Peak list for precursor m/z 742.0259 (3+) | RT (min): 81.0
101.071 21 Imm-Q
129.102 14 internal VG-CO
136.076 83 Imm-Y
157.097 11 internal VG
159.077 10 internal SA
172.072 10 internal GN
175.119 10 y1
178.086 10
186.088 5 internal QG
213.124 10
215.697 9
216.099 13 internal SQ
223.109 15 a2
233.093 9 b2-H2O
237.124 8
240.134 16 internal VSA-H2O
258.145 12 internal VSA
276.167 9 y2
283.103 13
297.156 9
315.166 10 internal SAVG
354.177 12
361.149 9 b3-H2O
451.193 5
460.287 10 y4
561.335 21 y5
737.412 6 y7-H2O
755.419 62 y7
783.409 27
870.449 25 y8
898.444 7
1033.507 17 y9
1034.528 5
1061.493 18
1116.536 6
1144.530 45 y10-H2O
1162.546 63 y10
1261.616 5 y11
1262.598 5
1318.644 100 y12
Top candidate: YSQGNVSAVGVT[Formyl]YDGHTALTR - probable
Error: +0.1 ppm
Bonds covered: 10 of 20
Measured neutral mass: 2223.056 Da
Residues the ladder does not order: Y1-V9, G15-H16, A18-L19

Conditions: The peptides result from digestion with trypsin. Data were collected on Q Exactive HF.